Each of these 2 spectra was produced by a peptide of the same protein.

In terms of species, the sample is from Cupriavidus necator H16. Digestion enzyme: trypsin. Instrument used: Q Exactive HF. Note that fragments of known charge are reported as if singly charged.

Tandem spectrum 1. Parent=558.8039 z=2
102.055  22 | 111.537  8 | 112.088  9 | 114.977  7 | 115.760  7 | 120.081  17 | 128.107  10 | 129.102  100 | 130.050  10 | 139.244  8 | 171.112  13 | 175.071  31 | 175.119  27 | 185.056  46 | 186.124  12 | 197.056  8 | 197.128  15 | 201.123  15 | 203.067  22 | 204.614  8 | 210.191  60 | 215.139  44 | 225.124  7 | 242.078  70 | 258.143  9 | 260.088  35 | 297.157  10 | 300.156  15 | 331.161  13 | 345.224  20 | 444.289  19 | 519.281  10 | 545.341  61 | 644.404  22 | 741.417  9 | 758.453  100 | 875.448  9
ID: DSGVNVTVGLR (99%)
Peak labels:
m/z 112.09: immonium R-NH3
m/z 171.11: GL internal
m/z 175.07: a2+
m/z 175.12: y1+
m/z 185.06: b2-H2O+
m/z 201.12: VT internal
m/z 203.07: b2+
m/z 242.08: b3-H2O+
m/z 258.14: TVG internal
m/z 260.09: b3+
m/z 345.22: y3+
m/z 444.29: y4+
m/z 545.34: y5+
m/z 644.40: y6+
m/z 758.45: y7+

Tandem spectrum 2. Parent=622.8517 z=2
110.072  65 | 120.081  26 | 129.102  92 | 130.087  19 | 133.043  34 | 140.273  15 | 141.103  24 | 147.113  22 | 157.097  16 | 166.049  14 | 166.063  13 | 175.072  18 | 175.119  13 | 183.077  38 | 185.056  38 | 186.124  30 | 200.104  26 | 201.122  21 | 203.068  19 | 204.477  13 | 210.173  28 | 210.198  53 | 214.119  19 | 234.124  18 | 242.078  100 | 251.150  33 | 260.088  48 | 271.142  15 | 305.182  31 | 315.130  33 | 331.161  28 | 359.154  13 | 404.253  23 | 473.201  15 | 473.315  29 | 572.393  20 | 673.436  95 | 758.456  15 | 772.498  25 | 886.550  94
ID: DSGVNVTVGLRK (99%)
Peak labels:
m/z 129.10: y1-H2O+
m/z 130.09: y1-NH3+
m/z 147.11: y1+
m/z 157.10: GV internal
m/z 175.07: a2+
m/z 185.06: b2-H2O+
m/z 186.12: VN-CO internal
m/z 201.12: VT internal
m/z 203.07: b2+
m/z 214.12: VN internal
m/z 242.08: b3-H2O+
m/z 260.09: b3+
m/z 271.14: GVN internal
m/z 331.16: a4+
m/z 359.15: b4+
m/z 473.20: b5+
m/z 473.32: y4+
m/z 572.39: y5+
m/z 673.44: y6+
m/z 772.50: y7+
m/z 886.55: y8+

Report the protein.
Ketol-acid reductoisomerase (NADP(+)) (ilvC, Q0KCU2).

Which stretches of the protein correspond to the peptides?
DSGVNVTVGLR (37-47), DSGVNVTVGLRK (37-48).

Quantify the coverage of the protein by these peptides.
The peptides include 12 of the 338 residues of the protein (4%).